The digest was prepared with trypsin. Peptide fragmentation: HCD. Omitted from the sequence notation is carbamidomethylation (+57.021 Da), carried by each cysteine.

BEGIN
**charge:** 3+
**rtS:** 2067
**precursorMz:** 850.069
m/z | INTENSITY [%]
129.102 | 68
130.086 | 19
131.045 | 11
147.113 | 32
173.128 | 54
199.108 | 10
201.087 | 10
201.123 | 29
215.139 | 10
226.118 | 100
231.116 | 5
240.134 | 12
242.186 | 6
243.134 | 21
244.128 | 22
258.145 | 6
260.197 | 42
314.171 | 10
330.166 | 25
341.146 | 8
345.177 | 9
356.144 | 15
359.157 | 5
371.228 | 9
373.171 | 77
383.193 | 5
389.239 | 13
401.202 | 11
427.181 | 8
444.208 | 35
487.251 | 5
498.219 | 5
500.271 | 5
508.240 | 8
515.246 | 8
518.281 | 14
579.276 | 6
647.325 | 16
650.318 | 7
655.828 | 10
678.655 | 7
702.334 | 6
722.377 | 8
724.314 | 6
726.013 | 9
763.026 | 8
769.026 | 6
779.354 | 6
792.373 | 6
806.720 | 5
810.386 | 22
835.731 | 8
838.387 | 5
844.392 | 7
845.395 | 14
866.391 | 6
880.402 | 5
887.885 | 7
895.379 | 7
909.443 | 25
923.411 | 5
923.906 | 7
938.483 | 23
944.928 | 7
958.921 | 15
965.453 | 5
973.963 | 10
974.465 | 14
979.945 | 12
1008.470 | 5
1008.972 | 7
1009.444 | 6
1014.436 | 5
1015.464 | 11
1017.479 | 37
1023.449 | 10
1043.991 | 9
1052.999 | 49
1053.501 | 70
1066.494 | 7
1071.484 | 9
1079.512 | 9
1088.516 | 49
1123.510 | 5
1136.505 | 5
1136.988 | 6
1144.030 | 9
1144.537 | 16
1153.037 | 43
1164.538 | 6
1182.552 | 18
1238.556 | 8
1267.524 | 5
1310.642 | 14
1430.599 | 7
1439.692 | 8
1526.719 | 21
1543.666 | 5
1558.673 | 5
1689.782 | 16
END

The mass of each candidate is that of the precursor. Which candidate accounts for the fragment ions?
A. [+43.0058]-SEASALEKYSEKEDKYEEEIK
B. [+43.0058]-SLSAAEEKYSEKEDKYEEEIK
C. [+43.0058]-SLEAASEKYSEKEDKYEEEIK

Option C, [+43.0058]-SLEAASEKYSEKEDKYEEEIK. Matches (b and y ions) = 19 for A, 21 for B and 27 for C.

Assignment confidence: very strong
Ions assigned: y1 +K 147.113 | y2 +I 260.197 | y3 +E 389.239 | y4 +E 518.281 | y5 +E 647.325 | y6 +Y 810.386 | y7 +K 938.483 | y8 +D 1053.501 | y9 +E 1182.552 | y10 +K 1310.642 | y10++ 655.828 | y11 +E 1439.692 | y12 +S 1526.719 | y13 +Y 1689.782 | y13++ 845.395 | y14++ +K 909.443 | y15++ +E 973.963 | y16++ +S 1017.479 | y17++ +A 1052.999 | y18++ +A 1088.516 | y18+++ 726.013 | y19++ +E 1153.037 | y19+++ 769.026 | y20+++ +L 806.720 | b1 +[+43.0058]-S 131.045 | b2 +L 244.128 | b3 +E 373.171 | b4 +A 444.208 | b5 +A 515.246 | b11 1238.556 | y1-H2O 129.102 | y1-NH3 130.086 | y2-H2O 242.186 | y3-H2O 371.228 | y4-H2O 500.271 | y6-H2O 792.373 | y9-H2O 1164.538 | y15-NH3++ 965.453 | y16-H2O++ 1008.470 | y16-NH3++ 1008.972 | y17-H2O++ 1043.991 | y18-H2O++ 1079.512 | y19-H2O++ 1144.030 | b2-H2O 226.118 | b18-H2O++ 1071.484 | a3 345.177 | a5 487.251 | precursor-NH3+++ 844.392 | EA internal 201.087 | LE-CO internal 215.139 | EK-H2O internal 240.134 | LE internal 243.134 | EK internal 258.145 | LEA internal 314.171 | EAAS internal 359.157 | SEKY internal 508.240 | y15++ 13C 974.465 | y19-H2O++ 13C 1144.537